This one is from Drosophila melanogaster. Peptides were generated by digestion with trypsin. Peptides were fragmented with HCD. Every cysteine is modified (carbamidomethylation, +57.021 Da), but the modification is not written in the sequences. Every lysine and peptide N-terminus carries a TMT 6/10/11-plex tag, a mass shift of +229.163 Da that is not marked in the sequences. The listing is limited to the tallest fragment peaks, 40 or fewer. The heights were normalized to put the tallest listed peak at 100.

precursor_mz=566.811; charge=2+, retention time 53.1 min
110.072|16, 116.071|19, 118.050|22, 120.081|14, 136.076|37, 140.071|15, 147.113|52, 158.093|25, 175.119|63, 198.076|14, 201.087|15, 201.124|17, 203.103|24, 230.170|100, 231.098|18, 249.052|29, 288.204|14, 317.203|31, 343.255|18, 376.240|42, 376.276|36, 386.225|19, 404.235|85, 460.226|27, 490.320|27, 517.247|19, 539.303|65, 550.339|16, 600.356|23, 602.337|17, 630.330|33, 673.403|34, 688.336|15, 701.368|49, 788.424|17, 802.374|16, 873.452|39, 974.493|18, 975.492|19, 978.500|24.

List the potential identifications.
{"DDGIAIGSR": "99%"}

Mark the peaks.
230.17 = whole tag, 175.12 = y1, 701.37 = b5, 673.40 = y7, 630.33 = b4, 317.20 = a1, 460.23 = b2, 158.09 = y1-NH3, 517.25 = b3, 602.34 = a4, 788.42 = y8

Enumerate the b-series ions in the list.
b2, b3, b4 and b5.

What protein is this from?
Dolichyl-phosphate beta-glucosyltransferase (wol, Q9VLQ1), residues 190 to 198.

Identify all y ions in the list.
y1, y7 and y8.